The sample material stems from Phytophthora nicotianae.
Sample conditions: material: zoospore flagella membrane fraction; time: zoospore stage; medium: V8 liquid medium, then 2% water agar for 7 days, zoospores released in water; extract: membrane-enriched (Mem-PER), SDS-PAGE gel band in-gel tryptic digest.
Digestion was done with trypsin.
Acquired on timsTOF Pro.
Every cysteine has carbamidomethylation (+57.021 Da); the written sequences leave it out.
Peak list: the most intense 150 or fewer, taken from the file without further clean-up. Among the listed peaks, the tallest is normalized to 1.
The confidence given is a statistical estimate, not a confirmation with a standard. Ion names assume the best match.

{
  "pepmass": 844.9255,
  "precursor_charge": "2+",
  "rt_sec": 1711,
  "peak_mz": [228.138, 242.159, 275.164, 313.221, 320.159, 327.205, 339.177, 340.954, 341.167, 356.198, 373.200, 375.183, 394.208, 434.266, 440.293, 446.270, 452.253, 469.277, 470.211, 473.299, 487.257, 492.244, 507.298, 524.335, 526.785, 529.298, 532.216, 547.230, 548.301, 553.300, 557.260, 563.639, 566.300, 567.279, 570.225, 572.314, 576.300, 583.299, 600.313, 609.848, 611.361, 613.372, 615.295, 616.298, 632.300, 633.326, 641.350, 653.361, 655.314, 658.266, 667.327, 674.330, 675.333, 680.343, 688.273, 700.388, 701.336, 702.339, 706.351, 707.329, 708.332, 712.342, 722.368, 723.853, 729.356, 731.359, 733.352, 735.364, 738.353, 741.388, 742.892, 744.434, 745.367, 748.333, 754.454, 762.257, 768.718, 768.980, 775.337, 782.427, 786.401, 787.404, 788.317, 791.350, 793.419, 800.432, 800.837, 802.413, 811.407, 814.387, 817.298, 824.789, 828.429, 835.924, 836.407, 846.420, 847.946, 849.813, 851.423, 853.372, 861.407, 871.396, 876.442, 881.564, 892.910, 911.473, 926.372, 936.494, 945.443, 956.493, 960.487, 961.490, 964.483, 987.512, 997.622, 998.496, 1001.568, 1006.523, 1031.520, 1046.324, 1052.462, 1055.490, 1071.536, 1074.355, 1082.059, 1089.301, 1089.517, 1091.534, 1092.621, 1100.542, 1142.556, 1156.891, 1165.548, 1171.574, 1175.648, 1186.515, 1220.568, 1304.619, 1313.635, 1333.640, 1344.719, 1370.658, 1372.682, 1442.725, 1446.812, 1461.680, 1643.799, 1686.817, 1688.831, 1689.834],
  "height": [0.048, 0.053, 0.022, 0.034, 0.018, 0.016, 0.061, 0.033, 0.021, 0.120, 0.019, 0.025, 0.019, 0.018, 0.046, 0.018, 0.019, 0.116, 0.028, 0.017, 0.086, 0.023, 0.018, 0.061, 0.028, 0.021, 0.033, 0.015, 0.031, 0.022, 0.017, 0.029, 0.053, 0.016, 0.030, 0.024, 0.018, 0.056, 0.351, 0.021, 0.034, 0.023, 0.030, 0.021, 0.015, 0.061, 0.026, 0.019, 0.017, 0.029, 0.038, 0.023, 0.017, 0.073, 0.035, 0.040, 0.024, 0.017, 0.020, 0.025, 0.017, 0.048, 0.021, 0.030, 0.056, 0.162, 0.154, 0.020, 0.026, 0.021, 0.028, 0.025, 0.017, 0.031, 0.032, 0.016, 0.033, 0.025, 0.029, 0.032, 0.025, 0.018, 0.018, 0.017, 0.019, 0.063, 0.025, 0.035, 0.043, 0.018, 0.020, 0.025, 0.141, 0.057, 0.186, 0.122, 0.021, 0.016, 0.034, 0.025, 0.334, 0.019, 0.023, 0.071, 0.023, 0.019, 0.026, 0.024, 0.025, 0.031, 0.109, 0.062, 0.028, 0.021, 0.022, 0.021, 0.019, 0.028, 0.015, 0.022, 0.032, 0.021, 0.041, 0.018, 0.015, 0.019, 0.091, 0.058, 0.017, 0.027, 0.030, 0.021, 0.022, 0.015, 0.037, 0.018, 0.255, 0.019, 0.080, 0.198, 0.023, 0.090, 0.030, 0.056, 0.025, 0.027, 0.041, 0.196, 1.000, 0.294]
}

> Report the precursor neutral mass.
Multiplying (m/z − 1.00728) by 2 gives a neutral mass of 1687.836 Da.

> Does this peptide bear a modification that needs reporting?
The answer is no.

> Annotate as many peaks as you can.
632.300  y5
733.352  y6 +T
861.407  y7 +Q
960.487  y8 +V
1089.517  y9 +E
1220.568  y10 +M
1333.640  y11 +L
667.327  y11^2
1461.680  y12 +Q
731.359  y12^2
228.138  b3 +GGL
356.198  b4 +Q
469.277  b5 +L
600.313  b6 +M
729.356  b7 +E
828.429  b8 +V
956.493  b9 +Q
452.253  b5-NH3
583.299  b6-NH3
712.342  b7-NH3
811.407  b8-NH3
800.432  a8
835.924  parent-H2O^2
836.407  parent-NH3^2
1688.831  parent
961.490  y8 isotope
1689.834  parent isotope

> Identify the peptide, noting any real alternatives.
GGLQLMEVQTDENVR
Probability correct: 99%

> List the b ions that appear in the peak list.
b3, b4, b5, b6, b7, b8 and b9.

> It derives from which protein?
ADP-dependent glucokinase (AM587_10008726, A0A0W8D424), residues 278 to 292 (other genes whose proteins hold it: 5).

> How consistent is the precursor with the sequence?
The theoretical m/z is 844.9172, which gives an error of +9.8 ppm.